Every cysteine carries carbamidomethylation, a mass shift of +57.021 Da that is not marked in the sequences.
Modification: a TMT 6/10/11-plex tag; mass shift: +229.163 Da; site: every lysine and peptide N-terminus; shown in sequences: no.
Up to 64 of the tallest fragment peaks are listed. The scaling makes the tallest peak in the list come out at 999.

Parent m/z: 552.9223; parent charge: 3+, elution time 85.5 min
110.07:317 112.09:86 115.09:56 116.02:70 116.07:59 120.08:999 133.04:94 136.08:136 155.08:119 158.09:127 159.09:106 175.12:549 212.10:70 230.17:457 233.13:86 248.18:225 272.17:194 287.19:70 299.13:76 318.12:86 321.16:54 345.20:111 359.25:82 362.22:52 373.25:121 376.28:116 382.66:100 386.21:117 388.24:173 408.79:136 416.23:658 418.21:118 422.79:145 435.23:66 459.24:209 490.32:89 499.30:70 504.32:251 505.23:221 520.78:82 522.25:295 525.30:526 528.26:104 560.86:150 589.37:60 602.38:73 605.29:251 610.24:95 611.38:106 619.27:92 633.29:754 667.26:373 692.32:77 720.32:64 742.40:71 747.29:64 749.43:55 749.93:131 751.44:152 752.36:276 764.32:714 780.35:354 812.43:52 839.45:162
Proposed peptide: DCQFLPGGSMCR
P(correct): 0.99
Not ruled out: none close
Calculated mass: 1655.7421 Da
Share of listed intensity explained: 49%
Bonds covered: 8 of 11
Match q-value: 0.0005
Observed mass: 1655.745 Da
Annotated peaks: 112.09 imm R-NH3, 120.08 imm F, 133.04 imm C(cam), 158.09 y1-NH3, 175.12 y1, 212.10 int(PGG), 230.17 intact tag, 299.13 int(PGGS), 318.12 y2-NH3, 345.20 b1, 382.66 y7^2, 505.23 b2, 605.29 a3, 610.24 y5, 633.29 b3, 667.26 y6, 747.29 y7-NH3, 752.36 a4, 764.32 y7, 780.35 b4

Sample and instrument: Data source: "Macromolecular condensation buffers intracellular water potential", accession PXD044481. Sampled organism(s): Mus musculus. Conditions of this sample: material: primary lung fibroblasts; tmt channels: control, hypoosmotic, hyperosmotic, low temperature, high temperature (duplicates) mixed in one run. The proteins were cleaved with trypsin. Data were collected with HCD fragmentation on Q Exactive.